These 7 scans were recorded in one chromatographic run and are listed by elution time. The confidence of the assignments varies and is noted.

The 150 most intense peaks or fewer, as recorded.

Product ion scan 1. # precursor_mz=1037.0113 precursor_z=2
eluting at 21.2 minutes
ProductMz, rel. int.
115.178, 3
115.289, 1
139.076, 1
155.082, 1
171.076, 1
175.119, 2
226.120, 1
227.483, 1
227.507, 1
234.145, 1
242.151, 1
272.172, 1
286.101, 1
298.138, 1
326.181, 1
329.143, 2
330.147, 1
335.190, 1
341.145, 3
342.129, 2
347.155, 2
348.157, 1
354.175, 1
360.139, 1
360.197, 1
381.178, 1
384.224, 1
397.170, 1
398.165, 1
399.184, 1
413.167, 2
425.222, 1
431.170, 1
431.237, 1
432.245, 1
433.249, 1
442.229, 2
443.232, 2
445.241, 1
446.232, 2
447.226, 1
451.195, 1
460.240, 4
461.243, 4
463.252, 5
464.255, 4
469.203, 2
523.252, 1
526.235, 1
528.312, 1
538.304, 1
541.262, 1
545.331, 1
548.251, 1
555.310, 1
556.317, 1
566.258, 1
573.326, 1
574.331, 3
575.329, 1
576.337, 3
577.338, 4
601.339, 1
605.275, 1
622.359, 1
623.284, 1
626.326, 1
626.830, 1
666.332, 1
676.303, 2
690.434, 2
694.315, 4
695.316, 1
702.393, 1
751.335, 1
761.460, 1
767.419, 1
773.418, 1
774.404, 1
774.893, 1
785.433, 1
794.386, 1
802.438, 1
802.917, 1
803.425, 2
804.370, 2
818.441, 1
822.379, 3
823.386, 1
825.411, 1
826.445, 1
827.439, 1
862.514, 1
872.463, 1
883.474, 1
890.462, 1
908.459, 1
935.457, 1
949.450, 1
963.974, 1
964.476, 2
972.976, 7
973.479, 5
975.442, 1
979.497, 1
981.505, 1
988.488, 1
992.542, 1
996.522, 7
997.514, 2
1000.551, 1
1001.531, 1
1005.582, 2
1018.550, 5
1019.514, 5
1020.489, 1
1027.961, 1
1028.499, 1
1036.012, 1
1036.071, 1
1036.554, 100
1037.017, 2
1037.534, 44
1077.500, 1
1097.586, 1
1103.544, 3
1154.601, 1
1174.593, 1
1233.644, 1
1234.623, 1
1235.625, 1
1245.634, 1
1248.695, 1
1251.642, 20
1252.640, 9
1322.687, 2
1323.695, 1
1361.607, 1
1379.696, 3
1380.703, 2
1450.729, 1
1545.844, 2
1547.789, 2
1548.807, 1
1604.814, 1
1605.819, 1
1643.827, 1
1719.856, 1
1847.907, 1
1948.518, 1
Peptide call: not identified
Observed mass: 2072.008 Da

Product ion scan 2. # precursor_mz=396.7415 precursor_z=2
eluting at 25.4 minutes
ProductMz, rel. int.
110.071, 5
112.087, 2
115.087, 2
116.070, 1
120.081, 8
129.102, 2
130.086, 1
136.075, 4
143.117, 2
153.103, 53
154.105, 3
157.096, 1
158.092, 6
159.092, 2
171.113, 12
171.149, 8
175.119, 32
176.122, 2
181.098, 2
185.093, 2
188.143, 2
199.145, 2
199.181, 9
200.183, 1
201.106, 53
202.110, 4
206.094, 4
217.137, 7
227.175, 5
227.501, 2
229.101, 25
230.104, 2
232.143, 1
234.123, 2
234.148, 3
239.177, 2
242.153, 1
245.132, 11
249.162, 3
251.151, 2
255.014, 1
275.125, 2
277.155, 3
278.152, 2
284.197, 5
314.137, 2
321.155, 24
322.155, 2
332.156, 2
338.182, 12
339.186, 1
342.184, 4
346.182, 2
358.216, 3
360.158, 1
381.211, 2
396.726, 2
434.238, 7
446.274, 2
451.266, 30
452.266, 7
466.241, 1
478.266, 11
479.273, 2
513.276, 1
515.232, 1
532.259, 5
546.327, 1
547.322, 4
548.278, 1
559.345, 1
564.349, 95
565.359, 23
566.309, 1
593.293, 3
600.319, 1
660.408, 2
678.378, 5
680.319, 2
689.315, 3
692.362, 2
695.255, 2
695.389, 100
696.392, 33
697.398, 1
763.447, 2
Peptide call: KFASIAR (40%)
Observed mass: 791.468 Da
Identified fragments:
R-NH3 immonium 112.09
F immonium 120.08
y1-NH3 158.09
y1 175.12
y1 M+1 176.12
b4 434.24
y4 446.27
b5 547.32
Probably co-isolated: VVDPFSK/2 at m/z 396.22, with b2 199.15, y3 381.21, y4 478.27, y5 593.29, y6 692.36

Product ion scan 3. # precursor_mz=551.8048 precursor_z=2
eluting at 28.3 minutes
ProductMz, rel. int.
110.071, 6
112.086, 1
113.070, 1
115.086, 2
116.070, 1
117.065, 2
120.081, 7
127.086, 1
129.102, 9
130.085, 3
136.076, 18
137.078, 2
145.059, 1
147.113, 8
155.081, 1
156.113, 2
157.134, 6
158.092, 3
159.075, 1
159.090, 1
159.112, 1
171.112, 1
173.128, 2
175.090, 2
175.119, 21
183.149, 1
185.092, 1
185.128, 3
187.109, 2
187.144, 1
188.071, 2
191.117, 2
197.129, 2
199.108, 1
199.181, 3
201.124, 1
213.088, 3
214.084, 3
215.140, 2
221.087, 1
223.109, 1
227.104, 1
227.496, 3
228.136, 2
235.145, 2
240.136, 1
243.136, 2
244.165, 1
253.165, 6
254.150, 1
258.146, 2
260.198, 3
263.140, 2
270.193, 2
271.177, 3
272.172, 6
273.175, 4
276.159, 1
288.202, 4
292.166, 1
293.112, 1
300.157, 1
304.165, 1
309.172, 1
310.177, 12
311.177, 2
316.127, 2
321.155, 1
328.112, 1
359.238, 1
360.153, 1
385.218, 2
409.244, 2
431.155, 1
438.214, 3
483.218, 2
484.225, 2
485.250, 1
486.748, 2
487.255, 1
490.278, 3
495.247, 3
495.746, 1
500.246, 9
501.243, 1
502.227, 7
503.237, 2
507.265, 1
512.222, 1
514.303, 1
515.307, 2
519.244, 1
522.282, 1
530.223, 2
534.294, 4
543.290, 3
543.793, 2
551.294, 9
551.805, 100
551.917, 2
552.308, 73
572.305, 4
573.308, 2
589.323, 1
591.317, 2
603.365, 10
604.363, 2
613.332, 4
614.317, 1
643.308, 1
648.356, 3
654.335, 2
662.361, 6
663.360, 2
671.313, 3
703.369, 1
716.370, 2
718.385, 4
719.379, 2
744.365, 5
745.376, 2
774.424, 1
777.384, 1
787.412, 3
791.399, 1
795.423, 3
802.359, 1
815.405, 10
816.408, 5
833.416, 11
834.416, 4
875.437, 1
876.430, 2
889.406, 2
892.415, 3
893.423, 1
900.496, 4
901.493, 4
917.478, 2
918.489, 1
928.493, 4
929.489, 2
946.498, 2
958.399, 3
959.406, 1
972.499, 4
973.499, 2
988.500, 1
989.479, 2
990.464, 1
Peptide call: LRDDIMALR (99%)
Mass error: -1.3 ppm
Matched intensity: 53%
Backbone bonds with an ion: 7 of 8
Observed mass: 1101.595 Da
Identified fragments:
R-NH3 immonium 112.09
y1-NH3 158.09
y1 175.12
b2-NH3 253.17
b2 270.19
y2-NH3 271.18
y2 288.20
y3 359.24
b3 385.22
b4-NH3 483.22
y8-NH3++ 486.75
y4 490.28
b4 500.25
precursor-NH3++ 543.29
precursor-NH3++ M+1 543.79
precursor++ 551.81
precursor++ M+1 552.31
y5 603.37
y5 M+1 604.36
b5 613.33
a6 716.37
y6 718.39
b6 744.37
a7 787.41
b7 815.41
b7 M+1 816.41
y7 833.42
y7 M+1 834.42
a8 900.50
a8 M+1 901.49
b8 928.49
b8 M+1 929.49
y8-NH3 972.50
y8-NH3 M+1 973.50

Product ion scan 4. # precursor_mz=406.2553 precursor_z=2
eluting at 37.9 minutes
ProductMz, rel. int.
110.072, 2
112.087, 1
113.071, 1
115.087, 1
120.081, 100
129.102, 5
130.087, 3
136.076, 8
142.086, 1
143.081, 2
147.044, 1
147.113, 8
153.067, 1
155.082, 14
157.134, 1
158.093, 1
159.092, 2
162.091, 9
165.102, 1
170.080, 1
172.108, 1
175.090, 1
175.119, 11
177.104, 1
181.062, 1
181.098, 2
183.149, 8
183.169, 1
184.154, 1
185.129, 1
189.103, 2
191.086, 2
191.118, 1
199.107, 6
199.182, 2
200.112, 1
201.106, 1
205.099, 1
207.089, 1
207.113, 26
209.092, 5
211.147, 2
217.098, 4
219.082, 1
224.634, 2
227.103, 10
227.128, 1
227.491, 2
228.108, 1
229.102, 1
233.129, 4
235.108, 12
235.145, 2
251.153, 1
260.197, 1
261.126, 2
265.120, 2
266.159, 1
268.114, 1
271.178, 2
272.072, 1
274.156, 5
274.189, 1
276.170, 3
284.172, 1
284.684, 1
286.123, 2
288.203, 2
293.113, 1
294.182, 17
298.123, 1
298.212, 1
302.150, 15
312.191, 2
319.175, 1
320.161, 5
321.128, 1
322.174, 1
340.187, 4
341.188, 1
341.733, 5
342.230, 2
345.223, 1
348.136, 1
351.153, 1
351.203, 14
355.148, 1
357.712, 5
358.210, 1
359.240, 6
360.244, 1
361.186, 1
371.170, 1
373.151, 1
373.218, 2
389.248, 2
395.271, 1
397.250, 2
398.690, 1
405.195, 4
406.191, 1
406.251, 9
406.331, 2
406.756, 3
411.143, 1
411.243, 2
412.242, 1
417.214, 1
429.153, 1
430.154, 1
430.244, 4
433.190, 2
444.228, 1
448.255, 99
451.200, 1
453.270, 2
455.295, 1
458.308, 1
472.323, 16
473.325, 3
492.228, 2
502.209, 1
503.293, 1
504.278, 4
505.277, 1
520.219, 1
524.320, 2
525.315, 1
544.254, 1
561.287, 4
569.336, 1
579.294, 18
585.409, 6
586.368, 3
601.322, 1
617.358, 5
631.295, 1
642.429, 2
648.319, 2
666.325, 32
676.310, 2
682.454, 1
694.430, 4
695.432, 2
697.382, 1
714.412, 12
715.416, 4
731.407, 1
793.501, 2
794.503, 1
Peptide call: EPILALR (90%)
Mass error: -0.4 ppm
Matched intensity: 13%
Backbone bonds with an ion: 6 of 6
Observed mass: 810.496 Da
Identified fragments:
R-NH3 immonium 112.09
y1-NH3 158.09
y1 175.12
a2 199.11
a2 M+1 200.11
b2-H2O 209.09
b2 227.10
b2 M+1 228.11
y2-NH3 271.18
y2 288.20
a3 312.19
b3-H2O 322.17
b3 340.19
b3 M+1 341.19
y6++ 341.73
y3 359.24
y3 M+1 360.24
precursor-H2O++ 397.25
b4 453.27
y4-NH3 455.30
y4 472.32
y4 M+1 473.33
y5 585.41
Probably co-isolated: FSMPGFK/2 at m/z 407.20, with y1 147.11, b2 235.11, y2 294.18, y3 351.20, y4 448.26, b5 520.22, y5 579.29, y6 666.33

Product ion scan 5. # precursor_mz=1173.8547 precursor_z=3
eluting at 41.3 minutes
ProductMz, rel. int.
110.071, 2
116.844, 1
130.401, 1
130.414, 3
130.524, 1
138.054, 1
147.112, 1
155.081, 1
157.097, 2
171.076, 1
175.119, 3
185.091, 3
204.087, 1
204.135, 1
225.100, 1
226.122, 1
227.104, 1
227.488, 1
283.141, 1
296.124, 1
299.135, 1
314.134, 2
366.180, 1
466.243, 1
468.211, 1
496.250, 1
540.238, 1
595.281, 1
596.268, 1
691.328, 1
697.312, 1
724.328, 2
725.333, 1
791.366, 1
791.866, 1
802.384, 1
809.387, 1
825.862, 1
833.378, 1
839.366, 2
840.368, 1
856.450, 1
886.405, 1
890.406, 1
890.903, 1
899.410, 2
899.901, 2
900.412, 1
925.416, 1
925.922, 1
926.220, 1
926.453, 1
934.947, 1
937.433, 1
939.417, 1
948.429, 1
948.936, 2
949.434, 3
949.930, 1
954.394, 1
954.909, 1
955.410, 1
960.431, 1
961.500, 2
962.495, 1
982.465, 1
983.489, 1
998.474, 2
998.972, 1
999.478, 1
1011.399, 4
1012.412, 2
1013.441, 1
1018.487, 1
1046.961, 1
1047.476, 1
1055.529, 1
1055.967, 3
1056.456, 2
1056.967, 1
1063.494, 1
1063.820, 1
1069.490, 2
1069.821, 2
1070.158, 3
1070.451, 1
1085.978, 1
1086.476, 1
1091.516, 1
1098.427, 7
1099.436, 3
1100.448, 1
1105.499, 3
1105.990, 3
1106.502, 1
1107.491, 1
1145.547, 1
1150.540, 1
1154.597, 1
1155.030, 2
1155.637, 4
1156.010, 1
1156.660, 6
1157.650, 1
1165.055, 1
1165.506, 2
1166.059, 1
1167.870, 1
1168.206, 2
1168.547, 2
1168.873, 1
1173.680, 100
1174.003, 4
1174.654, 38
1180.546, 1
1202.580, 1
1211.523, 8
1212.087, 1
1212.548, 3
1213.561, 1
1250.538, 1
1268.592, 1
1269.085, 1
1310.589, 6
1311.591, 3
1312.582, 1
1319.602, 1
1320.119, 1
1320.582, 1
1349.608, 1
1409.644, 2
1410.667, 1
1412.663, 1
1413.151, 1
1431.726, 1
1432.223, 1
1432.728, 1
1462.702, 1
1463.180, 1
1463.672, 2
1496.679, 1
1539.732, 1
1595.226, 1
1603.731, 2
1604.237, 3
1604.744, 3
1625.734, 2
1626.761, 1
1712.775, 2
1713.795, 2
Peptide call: SPEPGQTWTHEVFSSHSSEVVLSGDDEEYQR (99%)
Mass error: -2.2 ppm
Matched intensity: 30%
Backbone bonds with an ion: 23 of 30
Observed mass: 3518.542 Da
Identified fragments:
H immonium 110.07
internal-PG 155.08
a2 157.10
y1 175.12
b2 185.09
internal-SH 225.10
internal-PE 227.10
internal-PGQ 283.14
b3-H2O 296.12
b3 314.13
internal-HEV 366.18
y3 466.24
b5 468.21
y4 595.28
b6 596.27
b7 697.31
y5 724.33
y5 M+1 725.33
y6 839.37
y6 M+1 840.37
y16++ 925.42
y16++ M+1 925.92
b17-NH3++ 939.42
y7 954.39
y17-NH3++ 960.43
y8 1011.40
b19-H2O++ 1046.96
b19++ 1055.97
y28+++ 1069.49
y28+++ M+1 1069.82
y28+++ M+2 1070.16
y19++ 1085.98
y19++ M+1 1086.48
y9 1098.43
y9 M+1 1099.44
y9 M+2 1100.45
b20++ 1105.50
b21++ 1155.03
precursor-H2O+++ 1167.87
precursor-H2O+++ M+1 1168.21
precursor-H2O+++ M+2 1168.55
precursor-H2O+++ M+3 1168.87
b22-H2O++ 1202.58
y10 1211.52
b11 1250.54
y22++ 1268.59
y22++ M+1 1269.09
y11 1310.59
y11 M+1 1311.59
b12 1349.61
y12 1409.64
b13 1496.68
y28-NH3++ 1595.23
y28++ 1603.73
y28++ M+1 1604.24
y28++ M+2 1604.74
y14 1625.73
y15 1712.78

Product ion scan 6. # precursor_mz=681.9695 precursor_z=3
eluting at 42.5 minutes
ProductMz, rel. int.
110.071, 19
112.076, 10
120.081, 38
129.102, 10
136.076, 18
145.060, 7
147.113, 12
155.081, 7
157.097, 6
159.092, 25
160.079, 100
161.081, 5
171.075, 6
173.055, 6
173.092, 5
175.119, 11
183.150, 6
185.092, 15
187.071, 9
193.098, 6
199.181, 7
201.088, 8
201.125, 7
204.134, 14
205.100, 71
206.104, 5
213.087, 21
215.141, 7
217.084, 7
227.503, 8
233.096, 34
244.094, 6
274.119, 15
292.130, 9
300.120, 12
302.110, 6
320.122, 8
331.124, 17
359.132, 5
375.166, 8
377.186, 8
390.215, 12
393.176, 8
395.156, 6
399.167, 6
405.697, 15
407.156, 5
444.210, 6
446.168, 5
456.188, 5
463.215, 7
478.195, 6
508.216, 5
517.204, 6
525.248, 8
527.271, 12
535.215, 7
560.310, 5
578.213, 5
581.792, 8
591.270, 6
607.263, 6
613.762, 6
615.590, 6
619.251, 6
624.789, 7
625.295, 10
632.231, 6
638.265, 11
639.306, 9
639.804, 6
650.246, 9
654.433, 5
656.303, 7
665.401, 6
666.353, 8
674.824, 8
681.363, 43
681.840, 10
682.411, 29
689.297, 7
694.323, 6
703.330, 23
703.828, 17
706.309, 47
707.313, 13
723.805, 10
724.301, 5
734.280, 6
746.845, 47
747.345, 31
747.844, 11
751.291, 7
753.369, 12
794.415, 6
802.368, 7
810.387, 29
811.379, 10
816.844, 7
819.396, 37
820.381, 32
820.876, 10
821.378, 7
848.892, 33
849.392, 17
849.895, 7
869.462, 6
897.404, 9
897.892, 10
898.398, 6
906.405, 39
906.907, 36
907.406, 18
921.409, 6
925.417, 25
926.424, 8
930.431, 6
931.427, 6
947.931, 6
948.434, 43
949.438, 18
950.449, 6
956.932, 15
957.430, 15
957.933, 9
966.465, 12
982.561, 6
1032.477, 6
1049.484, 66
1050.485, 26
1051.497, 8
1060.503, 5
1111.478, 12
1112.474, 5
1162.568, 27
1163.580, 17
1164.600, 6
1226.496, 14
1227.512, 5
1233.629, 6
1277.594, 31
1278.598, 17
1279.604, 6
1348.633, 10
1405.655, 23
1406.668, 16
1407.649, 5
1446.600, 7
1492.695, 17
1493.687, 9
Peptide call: not identified
Observed mass: 2042.887 Da

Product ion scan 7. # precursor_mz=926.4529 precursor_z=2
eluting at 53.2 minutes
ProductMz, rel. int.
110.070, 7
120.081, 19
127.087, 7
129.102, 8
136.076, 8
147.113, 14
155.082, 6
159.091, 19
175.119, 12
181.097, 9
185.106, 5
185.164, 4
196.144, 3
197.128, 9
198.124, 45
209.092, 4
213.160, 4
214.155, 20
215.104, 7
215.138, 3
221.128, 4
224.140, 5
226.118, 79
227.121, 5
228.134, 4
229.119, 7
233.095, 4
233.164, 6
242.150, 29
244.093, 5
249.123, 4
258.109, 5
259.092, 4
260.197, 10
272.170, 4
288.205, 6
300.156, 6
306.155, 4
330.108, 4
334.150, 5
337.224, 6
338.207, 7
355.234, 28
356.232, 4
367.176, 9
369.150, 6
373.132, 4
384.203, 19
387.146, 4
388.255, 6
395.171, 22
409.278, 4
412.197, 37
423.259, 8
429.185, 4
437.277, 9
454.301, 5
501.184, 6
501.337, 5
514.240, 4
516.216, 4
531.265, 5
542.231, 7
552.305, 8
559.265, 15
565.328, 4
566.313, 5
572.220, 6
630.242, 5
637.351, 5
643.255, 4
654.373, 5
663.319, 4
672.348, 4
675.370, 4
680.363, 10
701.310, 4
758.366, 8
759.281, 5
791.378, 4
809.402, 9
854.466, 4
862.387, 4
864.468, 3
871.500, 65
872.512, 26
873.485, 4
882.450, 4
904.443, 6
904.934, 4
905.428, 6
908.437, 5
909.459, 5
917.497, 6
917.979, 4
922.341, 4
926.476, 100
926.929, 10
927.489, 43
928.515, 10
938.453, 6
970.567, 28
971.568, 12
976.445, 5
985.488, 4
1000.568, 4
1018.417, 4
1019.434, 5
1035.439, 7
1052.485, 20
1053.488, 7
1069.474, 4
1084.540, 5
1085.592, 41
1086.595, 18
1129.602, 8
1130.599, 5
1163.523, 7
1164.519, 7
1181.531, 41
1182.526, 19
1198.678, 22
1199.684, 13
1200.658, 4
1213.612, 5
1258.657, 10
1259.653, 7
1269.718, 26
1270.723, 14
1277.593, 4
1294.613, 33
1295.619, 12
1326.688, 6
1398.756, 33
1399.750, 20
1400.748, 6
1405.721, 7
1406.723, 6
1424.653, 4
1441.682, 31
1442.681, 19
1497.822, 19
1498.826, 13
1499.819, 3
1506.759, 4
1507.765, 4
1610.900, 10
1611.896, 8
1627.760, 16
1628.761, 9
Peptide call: VDMTFEEEEQLLQLK (90%)
Mass error: -3.2 ppm
Matched intensity: 8%
Backbone bonds with an ion: 10 of 14
Observed mass: 1850.891 Da
Identified fragments:
F immonium 120.08
y1-H2O 129.10
y1 147.11
b2 215.10
y2 260.20
y3 388.26
b4-H2O 429.19
y4 501.34
y8 1000.57
y9 1129.60
y9 M+1 1130.60
y10 1258.66
y10 M+1 1259.65
y11 1405.72
y11 M+1 1406.72
y12 1506.76
y12 M+1 1507.77
Probably co-isolated: QLLVEAIDVPVGTATLGR/2 at m/z 926.53, with y1 175.12, b2 242.15, b3 355.23, b4 454.30, y9 871.50, y10 970.57, y11 1085.59, y12 1198.68, y13 1269.72, y14 1398.76, y15 1497.82

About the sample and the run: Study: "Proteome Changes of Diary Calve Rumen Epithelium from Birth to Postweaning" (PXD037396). Organism: Bos taurus. Sample conditions: strain: Holstein; material: rumen epithelium. Protease for the digest: trypsin. The fragmentation method was HCD, and the measurements were made on Q Exactive HF.